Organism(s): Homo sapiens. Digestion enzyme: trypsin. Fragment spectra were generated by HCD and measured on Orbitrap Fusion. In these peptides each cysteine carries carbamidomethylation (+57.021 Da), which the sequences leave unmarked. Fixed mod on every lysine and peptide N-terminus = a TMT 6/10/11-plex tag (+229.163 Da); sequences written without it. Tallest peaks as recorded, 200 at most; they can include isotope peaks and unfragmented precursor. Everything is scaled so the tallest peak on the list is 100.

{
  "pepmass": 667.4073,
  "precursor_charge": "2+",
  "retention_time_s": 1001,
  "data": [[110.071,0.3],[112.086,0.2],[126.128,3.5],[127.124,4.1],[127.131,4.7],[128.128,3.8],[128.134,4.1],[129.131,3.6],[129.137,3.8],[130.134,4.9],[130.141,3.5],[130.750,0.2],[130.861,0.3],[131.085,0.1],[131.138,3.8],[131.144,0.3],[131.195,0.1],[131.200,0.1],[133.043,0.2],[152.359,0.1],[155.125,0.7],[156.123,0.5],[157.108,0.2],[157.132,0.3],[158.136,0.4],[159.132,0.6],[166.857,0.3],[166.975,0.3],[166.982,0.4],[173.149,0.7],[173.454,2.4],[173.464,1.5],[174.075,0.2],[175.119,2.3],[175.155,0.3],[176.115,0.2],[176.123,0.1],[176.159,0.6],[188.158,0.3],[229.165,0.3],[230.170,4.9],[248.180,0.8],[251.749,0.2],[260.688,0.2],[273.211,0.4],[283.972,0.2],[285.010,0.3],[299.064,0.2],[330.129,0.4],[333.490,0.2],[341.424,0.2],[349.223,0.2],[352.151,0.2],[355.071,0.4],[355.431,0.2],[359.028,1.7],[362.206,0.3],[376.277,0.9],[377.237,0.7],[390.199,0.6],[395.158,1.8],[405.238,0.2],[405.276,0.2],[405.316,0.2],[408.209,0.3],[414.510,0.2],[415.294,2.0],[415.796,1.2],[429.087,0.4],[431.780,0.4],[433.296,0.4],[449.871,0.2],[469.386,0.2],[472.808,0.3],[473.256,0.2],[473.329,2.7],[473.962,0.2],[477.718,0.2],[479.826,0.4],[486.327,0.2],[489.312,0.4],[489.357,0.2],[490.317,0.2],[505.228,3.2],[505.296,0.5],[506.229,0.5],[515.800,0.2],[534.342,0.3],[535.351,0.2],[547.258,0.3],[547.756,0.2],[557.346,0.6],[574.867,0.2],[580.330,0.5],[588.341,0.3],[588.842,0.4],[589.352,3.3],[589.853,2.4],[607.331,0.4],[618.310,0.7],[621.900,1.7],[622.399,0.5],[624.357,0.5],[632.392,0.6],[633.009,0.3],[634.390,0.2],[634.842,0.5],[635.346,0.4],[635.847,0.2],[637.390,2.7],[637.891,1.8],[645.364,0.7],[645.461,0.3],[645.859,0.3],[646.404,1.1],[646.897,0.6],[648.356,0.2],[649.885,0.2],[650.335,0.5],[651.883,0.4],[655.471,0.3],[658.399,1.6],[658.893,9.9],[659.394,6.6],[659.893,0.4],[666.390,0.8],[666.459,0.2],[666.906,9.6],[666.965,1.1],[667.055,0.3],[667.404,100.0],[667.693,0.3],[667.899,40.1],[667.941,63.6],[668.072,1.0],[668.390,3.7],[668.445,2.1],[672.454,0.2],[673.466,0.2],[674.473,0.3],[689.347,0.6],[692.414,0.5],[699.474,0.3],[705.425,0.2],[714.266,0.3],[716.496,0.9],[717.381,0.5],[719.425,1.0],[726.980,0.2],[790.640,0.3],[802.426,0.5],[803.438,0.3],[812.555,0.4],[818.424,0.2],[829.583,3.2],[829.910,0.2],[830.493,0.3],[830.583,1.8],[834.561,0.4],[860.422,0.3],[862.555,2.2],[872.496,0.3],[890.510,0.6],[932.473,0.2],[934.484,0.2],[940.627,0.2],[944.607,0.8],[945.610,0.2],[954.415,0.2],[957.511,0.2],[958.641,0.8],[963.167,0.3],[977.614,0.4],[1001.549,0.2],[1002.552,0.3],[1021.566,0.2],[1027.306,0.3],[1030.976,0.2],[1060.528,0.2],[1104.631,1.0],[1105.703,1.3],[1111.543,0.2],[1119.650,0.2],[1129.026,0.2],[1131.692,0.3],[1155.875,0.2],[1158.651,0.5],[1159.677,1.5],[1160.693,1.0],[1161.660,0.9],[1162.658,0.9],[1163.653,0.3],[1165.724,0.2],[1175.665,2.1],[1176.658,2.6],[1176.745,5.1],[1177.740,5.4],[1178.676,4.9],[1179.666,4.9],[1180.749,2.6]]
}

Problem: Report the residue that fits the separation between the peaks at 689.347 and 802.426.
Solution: Measured gap 113.079 versus residue mass 113.084: a match to leucine or isoleucine (L/I).

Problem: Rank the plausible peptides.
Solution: CDIALKR - very strong

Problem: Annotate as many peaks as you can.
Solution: 112.09 is immonium R-17, 126.13 is tag reporter, 127.12 is tag reporter, 127.13 is tag reporter, 128.13 is tag reporter, 128.13 is tag reporter, 129.13 is tag reporter, 129.14 is tag reporter, 130.13 is tag reporter, 130.14 is tag reporter, 131.14 is tag reporter, 131.14 is tag reporter, 133.04 is immonium C(cam), 157.11 is y1-18, 175.12 is y1, 176.12 is y1 M+1, 230.17 is tag ion, 362.21 is a1, 390.20 is b1, 415.29 is y5(2+), 415.80 is y5(2+) M+1, 472.81 is y6(2+), 505.23 is b2, 506.23 is b2 M+1, 618.31 is b3, 645.46 is y3, 655.47 is int. IALK, 658.40 is precursor-18(2+), 658.89 is precursor-17(2+), 659.39 is precursor-17(2+) M+1, 659.89 is precursor-17(2+) M+2, 667.40 is precursor(2+), 689.35 is b4, 699.47 is y4-17, 716.50 is y4, 802.43 is b5, 812.56 is y5-17, 829.58 is y5, 830.58 is y5 M+1, 944.61 is y6, 945.61 is y6 M+1, 1131.69 is a6, 1159.68 is b6

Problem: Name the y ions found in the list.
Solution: y1, y3, y4, y5 and y6.

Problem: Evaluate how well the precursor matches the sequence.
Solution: The deviation from the calculated m/z of 667.4049 is +3.5 ppm.